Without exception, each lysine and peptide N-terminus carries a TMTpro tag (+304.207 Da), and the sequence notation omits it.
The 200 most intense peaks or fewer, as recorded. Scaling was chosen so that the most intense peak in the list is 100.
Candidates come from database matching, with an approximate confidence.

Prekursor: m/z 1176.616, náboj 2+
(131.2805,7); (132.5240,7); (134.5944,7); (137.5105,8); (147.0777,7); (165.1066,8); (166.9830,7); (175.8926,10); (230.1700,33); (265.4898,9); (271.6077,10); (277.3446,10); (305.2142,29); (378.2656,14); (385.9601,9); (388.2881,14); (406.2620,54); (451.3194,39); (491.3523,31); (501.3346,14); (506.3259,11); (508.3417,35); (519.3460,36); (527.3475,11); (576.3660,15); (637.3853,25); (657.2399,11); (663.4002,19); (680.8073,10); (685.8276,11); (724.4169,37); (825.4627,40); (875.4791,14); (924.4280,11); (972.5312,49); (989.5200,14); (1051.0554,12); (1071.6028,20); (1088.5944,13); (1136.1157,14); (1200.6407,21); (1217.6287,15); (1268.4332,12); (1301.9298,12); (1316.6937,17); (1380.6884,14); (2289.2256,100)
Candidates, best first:
1. TIGSM[+15.9949]ENVEVFTSEGK - 99%
Intensity explained: 61%
Bonds covered: 12 of 15
Protein: Histone-lysine N-methyltransferase Smyd1 (Smyd1, P97443)
Position in protein: 2-17
Organism: Mus musculus
Stretches of unproven order: M5-V8
Annotated peaks:
| m/z | ion |
|---|---|
| 305.2142 | tag ion |
| 378.2656 | a1 |
| 406.2620 | b1 |
| 451.3194 | y1 |
| 491.3523 | a2 |
| 501.3346 | b2-18 |
| 508.3417 | y2 |
| 519.3460 | b2 |
| 576.3660 | b3 |
| 637.3853 | y3 |
| 663.4002 | b4 |
| 724.4169 | y4 |
| 825.4627 | y5 |
| 875.4791 | b6-64 |
| 972.5312 | y6 |
| 989.5200 | b7-64 |
| 1071.6028 | y7 |
| 1088.5944 | b8-64 |
| 1200.6407 | y8 |
| 1217.6287 | b9-64 |
| 1316.6937 | b10-64 |
| 1380.6884 | b10 |

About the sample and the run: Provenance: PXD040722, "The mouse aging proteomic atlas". The sample was prepared from Mus musculus. Recorded for this sample: strain: C57BL/6J; genotype: wild type; mixed in run: ages 6, 15, 24 and 30 months. Protease used: trypsin. Which instrument? Orbitrap Fusion Lumos.